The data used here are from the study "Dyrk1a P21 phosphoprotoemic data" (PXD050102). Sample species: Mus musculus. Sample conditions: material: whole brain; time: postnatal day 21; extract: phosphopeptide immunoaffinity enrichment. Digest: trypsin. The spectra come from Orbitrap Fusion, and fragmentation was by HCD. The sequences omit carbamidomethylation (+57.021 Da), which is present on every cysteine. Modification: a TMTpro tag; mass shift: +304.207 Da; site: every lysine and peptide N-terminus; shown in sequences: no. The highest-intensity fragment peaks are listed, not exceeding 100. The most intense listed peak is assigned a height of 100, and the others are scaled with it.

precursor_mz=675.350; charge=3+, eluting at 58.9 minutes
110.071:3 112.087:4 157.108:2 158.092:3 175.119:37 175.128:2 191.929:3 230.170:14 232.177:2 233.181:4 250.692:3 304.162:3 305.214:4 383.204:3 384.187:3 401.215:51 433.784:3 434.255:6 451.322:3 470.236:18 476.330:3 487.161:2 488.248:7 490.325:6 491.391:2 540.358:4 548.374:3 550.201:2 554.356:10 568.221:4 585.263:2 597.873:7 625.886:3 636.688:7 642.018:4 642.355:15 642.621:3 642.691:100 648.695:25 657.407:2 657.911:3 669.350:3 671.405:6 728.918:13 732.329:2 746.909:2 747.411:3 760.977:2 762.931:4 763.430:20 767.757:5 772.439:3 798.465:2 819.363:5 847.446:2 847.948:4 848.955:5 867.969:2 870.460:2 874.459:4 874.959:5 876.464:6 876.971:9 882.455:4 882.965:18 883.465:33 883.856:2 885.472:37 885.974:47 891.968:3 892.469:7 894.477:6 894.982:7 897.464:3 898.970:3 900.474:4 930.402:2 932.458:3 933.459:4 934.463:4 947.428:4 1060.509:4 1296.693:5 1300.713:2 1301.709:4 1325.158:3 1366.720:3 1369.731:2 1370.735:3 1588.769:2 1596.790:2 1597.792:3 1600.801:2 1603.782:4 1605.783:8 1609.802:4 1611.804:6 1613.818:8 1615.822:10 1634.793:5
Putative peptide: EKLQSFDS(ph)PER
Chance of being right: 99%
Also possible: none found
Calculated monoisotopic mass: 2023.0273 Da
Explained intensity: 43%
Species: Mus musculus
Observed mass: 2023.028 Da
Fragment annotation:
- 112.087: immonium R-NH3
- 157.108: y1-H2O+
- 158.092: y1-NH3+
- 175.119: y1+
- 304.162: y2+
- 305.214: whole tag
- 383.204: y3-H2O+
- 384.187: y3-NH3+
- 401.215: y3+
- 433.784: b2++
- 434.255: b1+
- 470.236: y4-H3PO4+
- 490.325: b3++
- 550.201: y4-H2O+
- 554.356: b4++
- 585.263: y5-H3PO4+
- 597.873: b5++
- 642.691: precursor-H3PO4+++
- 669.350: precursor-H2O+++
- 671.405: b6++
- 728.918: b7++
- 732.329: y6-H3PO4+
- 746.909: y10-H3PO4++
- 747.411: y10-H3PO4++ M+1
- 763.430: b8-H3PO4++
- 819.363: y7-H3PO4+
- 947.428: y8-H3PO4+
- 1060.509: y9-H3PO4+